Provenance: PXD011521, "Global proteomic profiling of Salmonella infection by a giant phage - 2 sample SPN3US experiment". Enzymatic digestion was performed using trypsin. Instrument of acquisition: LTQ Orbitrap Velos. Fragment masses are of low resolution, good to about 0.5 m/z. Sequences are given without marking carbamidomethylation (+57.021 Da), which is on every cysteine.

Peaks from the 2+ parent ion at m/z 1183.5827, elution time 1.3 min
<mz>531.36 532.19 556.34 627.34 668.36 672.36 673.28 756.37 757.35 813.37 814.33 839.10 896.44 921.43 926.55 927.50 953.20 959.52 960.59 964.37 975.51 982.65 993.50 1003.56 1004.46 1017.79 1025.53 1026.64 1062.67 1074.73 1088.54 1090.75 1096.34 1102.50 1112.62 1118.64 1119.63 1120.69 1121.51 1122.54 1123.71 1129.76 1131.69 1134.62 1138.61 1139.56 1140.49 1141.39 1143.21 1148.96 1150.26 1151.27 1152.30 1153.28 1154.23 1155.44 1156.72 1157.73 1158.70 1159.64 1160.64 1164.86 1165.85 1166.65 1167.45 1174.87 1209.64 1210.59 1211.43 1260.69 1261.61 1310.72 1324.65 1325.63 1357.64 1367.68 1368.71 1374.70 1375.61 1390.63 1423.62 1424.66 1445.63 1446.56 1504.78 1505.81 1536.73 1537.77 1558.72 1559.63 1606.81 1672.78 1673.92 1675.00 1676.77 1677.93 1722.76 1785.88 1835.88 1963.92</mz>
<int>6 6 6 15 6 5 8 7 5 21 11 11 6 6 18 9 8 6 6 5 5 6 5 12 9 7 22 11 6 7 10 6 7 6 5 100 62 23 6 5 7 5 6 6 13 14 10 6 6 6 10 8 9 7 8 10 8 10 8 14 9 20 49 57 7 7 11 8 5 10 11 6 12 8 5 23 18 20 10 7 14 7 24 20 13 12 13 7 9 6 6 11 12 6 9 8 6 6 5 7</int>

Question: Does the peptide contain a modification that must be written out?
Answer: No modification to report.

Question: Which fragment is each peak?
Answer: 1445.63: y13, 813.37: y7-H2O, 1446.56: y13+i, 1374.70: y12, 1159.64: y10, 1673.92: y15+i, 814.33: y7-H2O+i, 1672.78: y15, 1261.61: b12-NH3, 1375.61: y12+i, 1088.54: y9, 1260.69: y11, 1160.64: y10+i, 1558.72: y14, 1074.73: y19²⁺, 1390.63: b13-NH3, 959.52: y8, 531.36: y5, 668.36: y6, 921.43: b8, 1785.88: y16, 1559.63: y14+i, 1835.88: b16, 975.51: b9-NH3, 1357.64: y12-NH3

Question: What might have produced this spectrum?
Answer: AFSQFLNLANTAEQYHSISPK
Confidence: very strong

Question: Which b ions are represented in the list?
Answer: b8 and b16.